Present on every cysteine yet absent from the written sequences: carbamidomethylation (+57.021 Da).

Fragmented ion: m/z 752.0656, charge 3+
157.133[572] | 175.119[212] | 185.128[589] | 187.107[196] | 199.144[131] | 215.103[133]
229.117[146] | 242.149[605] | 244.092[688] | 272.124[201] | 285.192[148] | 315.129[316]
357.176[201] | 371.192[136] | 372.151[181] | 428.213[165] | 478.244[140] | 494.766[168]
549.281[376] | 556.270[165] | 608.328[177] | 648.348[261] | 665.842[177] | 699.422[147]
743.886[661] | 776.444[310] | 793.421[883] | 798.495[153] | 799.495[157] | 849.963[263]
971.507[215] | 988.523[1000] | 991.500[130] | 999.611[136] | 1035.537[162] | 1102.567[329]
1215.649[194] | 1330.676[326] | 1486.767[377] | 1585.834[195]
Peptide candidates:
* LAGADQIVGVDLNPDKVAMATR - secure, 99%
Modified residues: none; Calculated mass: 2253.1787 Da; Explained intensity: 91%; Precursor neutral mass: 2253.175 Da; Order not fixed by the main ion series: L1-A2, G9-V10, P14-D15, M19-T21
Annotated peaks:
| m/z | ion |
|---|---|
| 157.133 | a2 |
| 175.119 | y1 |
| 185.128 | b2 |
| 187.107 | internal VD-CO |
| 215.103 | internal VD |
| 229.117 | internal DL |
| 242.149 | b3 |
| 244.092 | internal DQ |
| 272.124 | internal GVD |
| 315.129 | internal ADQ |
| 357.176 | internal DQI |
| 371.192 | internal VGVD |
| 372.151 | internal GADQ |
| 428.213 | b5 |
| 478.244 | y4 |
| 494.766 | y9²⁺ |
| 549.281 | y5 |
| 556.270 | b6 |
| 608.328 | y11²⁺ |
| 648.348 | y6 |
| 665.842 | y12²⁺ |
| 743.886 | y14²⁺ |
| 776.444 | y7 |
| 793.421 | y15²⁺ |
| 849.963 | y16²⁺ |
| 971.507 | y18²⁺ |
| 988.523 | y9 |
| 1035.537 | y20²⁺ |
| 1102.567 | y10 |
| 1215.649 | y11 |
| 1330.676 | y12 |
| 1486.767 | y14 |
| 1585.834 | y15 |

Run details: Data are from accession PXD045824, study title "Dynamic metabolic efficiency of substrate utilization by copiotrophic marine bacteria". The study covers Alteromonas macleodii and Ruegeria pomeroyi DSS-3. Conditions of this sample: strain: DSS-3; material: cells; medium: glucose + acetate. The sample was digested using trypsin. Spectrometer: Orbitrap Fusion.